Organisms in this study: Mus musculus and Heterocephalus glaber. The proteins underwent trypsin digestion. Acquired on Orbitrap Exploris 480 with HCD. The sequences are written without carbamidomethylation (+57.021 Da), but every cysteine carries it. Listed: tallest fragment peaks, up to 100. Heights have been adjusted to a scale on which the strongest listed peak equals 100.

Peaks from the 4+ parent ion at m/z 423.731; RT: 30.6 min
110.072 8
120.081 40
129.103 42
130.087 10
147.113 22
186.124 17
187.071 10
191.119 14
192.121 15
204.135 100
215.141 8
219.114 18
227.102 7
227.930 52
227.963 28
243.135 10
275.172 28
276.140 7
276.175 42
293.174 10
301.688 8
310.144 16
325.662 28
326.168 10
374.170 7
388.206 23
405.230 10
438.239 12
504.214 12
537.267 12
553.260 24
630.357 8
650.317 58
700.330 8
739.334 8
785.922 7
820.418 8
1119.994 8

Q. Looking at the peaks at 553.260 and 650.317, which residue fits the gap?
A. Gap of 97.057 observed, consistent with residue mass 97.053 for proline (P).

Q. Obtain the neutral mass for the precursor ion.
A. Mass (neutral) 1690.895 Da, computed as (m/z − 1.00728) × 4.

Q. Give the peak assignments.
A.
* 650.32 = y5
* 129.10 = b2^2+
* 120.08 = imm. F
* 325.66 = y5^2+
* 553.26 = y4
* 147.11 = y1
* 310.14 = y2
* 438.24 = y3
* 504.21 = internal PDKM[Dioxidation]
* 326.17 = internal LPD
* 130.09 = y1-NH3
* 820.42 = y7
* 630.36 = b5
* 374.17 = internal PEF

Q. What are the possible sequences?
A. KKPEFLEGLPDKM[Dioxidation]K, fairly high